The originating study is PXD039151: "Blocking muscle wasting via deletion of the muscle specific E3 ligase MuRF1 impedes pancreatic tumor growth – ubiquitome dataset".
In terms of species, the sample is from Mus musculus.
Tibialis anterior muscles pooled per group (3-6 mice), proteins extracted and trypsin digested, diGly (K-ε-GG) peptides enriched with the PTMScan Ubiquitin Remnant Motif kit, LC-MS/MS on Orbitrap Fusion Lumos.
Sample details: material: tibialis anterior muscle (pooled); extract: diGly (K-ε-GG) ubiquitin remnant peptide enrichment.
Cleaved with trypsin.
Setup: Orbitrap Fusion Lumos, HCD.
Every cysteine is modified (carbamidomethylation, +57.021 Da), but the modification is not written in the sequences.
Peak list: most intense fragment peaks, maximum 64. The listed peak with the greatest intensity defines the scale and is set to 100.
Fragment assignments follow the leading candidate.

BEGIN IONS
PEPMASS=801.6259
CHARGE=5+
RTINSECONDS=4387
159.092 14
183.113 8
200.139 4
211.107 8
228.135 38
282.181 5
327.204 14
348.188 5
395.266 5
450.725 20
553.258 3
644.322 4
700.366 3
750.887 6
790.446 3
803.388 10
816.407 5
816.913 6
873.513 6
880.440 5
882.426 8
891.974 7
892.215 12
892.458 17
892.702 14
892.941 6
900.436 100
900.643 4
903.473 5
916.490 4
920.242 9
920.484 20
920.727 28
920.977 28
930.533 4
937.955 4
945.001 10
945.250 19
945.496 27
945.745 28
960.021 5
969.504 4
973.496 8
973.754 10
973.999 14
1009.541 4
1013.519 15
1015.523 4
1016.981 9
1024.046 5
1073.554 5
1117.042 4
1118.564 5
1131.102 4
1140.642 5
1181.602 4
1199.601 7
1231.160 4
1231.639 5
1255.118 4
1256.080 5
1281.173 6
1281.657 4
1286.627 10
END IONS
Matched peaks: 348.188 y4, 803.388 y8, 900.436 y9, 450.725 y9^2+, 1013.519 y10, 1199.601 y11, 1286.627 y12, 700.366 y13^2+, 750.887 y14^2+, 816.407 y15^2+, 880.440 y16^2+, 937.955 y17^2+, 1016.981 y19^2+, 1117.042 y21^2+, 1255.118 y23^2+, 228.135 b2, 327.204 b3, 882.426 y9-18, 1181.602 y11-18, 211.107 b2-17, 790.446 b8-17, 1140.642 b12-17, 200.139 a2, 553.258 int. PPKDD, 159.092 imm. W, 816.913 y15^2+ isotope
Peptide: LNVLGRPGPPVGPIKFESISADQMTLSWLPPKDDGGSK
Probability correct: 90%
Mods: none
Monoisotopic mass: 4003.0877 Da
Share of listed intensity explained: 47%
Backbone bonds with an ion: 16 of 37
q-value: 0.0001
Residues whose order the peaks leave open: L1-N2, L4-K15, F16-E17, S18-I19, S20-A21, P31-D34, G35-K38